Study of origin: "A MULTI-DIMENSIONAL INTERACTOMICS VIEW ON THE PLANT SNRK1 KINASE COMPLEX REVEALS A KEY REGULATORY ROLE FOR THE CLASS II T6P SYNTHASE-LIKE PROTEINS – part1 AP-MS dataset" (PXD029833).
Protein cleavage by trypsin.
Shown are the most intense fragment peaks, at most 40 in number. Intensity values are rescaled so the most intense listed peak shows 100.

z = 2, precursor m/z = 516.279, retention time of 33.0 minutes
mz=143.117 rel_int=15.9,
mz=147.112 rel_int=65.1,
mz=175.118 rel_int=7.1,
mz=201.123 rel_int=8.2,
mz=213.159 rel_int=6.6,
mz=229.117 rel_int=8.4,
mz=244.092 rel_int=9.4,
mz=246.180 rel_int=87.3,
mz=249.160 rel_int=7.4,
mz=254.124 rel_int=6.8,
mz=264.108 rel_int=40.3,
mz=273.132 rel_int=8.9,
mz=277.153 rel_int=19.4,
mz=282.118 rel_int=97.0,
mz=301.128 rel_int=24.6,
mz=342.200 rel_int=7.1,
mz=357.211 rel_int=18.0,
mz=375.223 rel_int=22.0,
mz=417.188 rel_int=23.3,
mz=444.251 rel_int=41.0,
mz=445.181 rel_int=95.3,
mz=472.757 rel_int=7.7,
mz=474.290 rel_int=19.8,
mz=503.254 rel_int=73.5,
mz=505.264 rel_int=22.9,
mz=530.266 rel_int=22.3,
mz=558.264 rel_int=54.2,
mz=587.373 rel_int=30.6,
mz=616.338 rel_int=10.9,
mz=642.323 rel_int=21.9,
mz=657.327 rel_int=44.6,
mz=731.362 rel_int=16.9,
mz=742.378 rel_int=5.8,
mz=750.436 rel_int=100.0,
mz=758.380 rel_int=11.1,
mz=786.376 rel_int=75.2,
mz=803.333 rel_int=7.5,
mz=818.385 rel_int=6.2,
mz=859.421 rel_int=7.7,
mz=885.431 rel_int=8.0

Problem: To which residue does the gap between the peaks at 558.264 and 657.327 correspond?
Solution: Difference 99.063, in line with valine (V) (residue mass 99.068).

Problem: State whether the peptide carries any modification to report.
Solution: None to report.

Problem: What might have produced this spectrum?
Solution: SGHYIVEVK - 99%

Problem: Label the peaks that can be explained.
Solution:
- y1, 147.112
- y2, 246.180
- y3, 375.223
- y4, 474.290
- y5, 587.373
- y6, 750.436
- y7(2+), 444.251
- y8(2+), 472.757
- b3, 282.118
- b4, 445.181
- b5, 558.264
- b6, 657.327
- b7, 786.376
- y3-18, 357.211
- b3-18, 264.108
- a3, 254.124
- a4, 417.188
- a5, 530.266
- a7, 758.380
- internal VE-28, 201.123
- internal IV, 213.159
- internal VE, 229.117
- internal YI-28, 249.160
- internal HY-28, 273.132
- internal YI, 277.153
- internal HY, 301.128
- internal IVE, 342.200
- internal YIVE, 505.264

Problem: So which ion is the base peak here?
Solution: Peak m/z 750.436 -> y6: the last 6 residues (YIVEVK), charge 1+.

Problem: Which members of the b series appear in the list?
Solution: b3, b4, b5, b6 and b7.

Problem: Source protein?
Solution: Probable alpha,alpha-trehalose-phosphate synthase [UDP-forming] 7 (TPS7, Q9LMI0), residues 738 to 746.